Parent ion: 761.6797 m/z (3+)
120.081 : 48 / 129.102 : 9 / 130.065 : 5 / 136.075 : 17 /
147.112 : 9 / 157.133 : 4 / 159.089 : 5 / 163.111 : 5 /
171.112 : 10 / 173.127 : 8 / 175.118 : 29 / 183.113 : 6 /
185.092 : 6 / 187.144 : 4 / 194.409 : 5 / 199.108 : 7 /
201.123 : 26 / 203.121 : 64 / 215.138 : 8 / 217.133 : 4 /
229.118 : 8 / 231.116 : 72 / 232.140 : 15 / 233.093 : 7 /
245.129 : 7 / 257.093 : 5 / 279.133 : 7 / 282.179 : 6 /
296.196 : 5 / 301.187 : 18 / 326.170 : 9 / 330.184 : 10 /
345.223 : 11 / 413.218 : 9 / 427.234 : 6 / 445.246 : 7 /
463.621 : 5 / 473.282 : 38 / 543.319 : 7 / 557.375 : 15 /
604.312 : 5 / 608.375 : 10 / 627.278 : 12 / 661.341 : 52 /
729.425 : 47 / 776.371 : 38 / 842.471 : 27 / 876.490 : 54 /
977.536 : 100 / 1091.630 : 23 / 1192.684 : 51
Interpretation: EMFSQLADLDDELDGMGAIGR 90%
Modified residues: none
Share of listed intensity explained: 25%
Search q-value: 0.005
From protein: Microtubule-actin cross-linking factor 1, isoforms 1/2/3/4 (Macf1, Q9QXZ0)
Taxon: Mus musculus
Residues the ladder does not order: E1-L13, G17-A18
Annotation:
120.081 : 48 = imm(F) / 129.102 : 9 = ? / 130.065 : 5 = ? / 136.075 : 17 = ? /
147.112 : 9 = ? / 157.133 : 4 = ? / 159.089 : 5 = ? / 163.111 : 5 = ? /
171.112 : 10 = ? / 173.127 : 8 = ? / 175.118 : 29 = y1 / 183.113 : 6 = ? /
185.092 : 6 = ? / 187.144 : 4 = ? / 194.409 : 5 = ? / 199.108 : 7 = ? /
201.123 : 26 = ? / 203.121 : 64 = ? / 215.138 : 8 = ? / 217.133 : 4 = ? /
229.118 : 8 = ? / 231.116 : 72 = ? / 232.140 : 15 = y2 / 233.093 : 7 = a2 /
245.129 : 7 = ? / 257.093 : 5 = ? / 279.133 : 7 = ? / 282.179 : 6 = ? /
296.196 : 5 = ? / 301.187 : 18 = ? / 326.170 : 9 = ? / 330.184 : 10 = ? /
345.223 : 11 = y3 / 413.218 : 9 = ? / 427.234 : 6 = ? / 445.246 : 7 = ? /
463.621 : 5 = ? / 473.282 : 38 = y5 / 543.319 : 7 = ? / 557.375 : 15 = ? /
604.312 : 5 = y6 / 608.375 : 10 = ? / 627.278 : 12 = ? / 661.341 : 52 = y7 /
729.425 : 47 = ? / 776.371 : 38 = y8 / 842.471 : 27 = ? / 876.490 : 54 = ? /
977.536 : 100 = ? / 1091.630 : 23 = ? / 1192.684 : 51 = ?
Probable co-eluting peptide: MVVTLTFGDIVAVR, charge 2, m/z 760.93; its peaks: b2 231.116, b3 330.184, y5 557.375, y7 729.425, y8 876.490, y9 977.536

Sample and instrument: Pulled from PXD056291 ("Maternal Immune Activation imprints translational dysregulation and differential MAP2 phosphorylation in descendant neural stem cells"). organism=Mus musculus. Experimental condition: material: neural stem cell line from fetal forebrain. Proteolytic enzyme: trypsin. Mass spectrometer used: Q Exactive.